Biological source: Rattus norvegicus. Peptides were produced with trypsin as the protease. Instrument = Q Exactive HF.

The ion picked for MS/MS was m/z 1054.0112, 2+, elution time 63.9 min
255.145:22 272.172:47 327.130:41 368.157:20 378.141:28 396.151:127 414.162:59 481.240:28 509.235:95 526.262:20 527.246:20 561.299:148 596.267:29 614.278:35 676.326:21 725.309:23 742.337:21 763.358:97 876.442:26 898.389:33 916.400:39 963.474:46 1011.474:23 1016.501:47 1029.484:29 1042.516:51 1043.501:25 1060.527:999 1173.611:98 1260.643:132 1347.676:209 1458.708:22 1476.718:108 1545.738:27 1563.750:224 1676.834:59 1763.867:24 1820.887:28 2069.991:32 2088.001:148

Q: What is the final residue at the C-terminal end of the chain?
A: Arginine, R.

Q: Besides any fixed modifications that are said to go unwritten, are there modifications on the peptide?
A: Nope.

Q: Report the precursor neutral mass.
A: A neutral mass of 2106.008 Da follows from (m/z − 1.00728) × 2.

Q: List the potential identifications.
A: {"QGTGSLSESSIPSISDTSTPR": "secure"}

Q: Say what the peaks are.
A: 272.172: y2 +PR, 561.299: y5 +TST, 676.326: y6 +D, 763.358: y7 +S, 876.442: y8 +I, 963.474: y9 +S, 1060.527: y10 +P, 1173.611: y11 +I, 1260.643: y12 +S, 1347.676: y13 +S, 1476.718: y14 +E, 1563.750: y15 +S, 1676.834: y16 +L, 1763.867: y17 +S, 1820.887: y18 +G, 255.145: y2-NH3, 1042.516: y10-H2O, 1043.501: y10-NH3, 1458.708: y14-H2O, 1545.738: y15-H2O, 327.130: b4-NH3, 414.162: b5-NH3, 526.262: b6-H2O, 527.246: b6-NH3, 614.278: b7-NH3, 742.337: b8-H2O, 916.400: b10-H2O, 1029.484: b11-H2O

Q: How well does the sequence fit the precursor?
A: By calculation the m/z is 1054.0111, which means an error of +0.1 ppm.

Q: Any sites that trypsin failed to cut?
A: No, none.

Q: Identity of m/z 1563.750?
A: At m/z 1563.750: y15, corresponding to the last 15 residues (SESSIPSISDTSTPR), charge 1+.